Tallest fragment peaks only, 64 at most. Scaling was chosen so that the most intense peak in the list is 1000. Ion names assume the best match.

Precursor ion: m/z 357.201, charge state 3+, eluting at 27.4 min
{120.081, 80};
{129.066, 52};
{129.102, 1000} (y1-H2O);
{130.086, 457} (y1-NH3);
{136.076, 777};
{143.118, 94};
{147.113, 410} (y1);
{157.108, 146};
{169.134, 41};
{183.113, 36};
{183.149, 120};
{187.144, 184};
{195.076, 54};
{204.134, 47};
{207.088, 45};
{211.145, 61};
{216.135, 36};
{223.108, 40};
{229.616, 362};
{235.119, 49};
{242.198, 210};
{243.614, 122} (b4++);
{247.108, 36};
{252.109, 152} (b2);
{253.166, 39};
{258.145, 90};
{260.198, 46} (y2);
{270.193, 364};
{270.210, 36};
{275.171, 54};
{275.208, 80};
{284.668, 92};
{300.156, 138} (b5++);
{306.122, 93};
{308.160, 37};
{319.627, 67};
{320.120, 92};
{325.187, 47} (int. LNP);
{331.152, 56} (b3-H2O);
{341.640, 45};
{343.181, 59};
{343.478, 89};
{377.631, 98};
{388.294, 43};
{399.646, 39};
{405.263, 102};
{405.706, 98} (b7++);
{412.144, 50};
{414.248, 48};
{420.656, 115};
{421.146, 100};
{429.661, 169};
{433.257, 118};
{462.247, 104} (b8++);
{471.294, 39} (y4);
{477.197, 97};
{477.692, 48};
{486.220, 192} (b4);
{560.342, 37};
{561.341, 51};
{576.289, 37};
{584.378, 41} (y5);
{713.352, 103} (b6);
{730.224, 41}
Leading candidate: HNPHLNPLK - very high, 99%
Modifications: none
Formula: C48H76N16O12
Intensity explained: 38%
Bonds covered: 6 of 8

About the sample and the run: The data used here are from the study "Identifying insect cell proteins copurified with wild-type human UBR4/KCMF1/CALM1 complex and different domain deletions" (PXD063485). Taxon: Trichoplusia ni. Sample conditions: strain: High Five cells; material: purified recombinant human UBR4/KCMF1/CALM1 complex with copurified insect proteins; extract: HisTrap affinity and size-exclusion purification. Proteolysis: trypsin. The measurements used Orbitrap Exploris 480 as the mass spectrometer and HCD for fragmentation.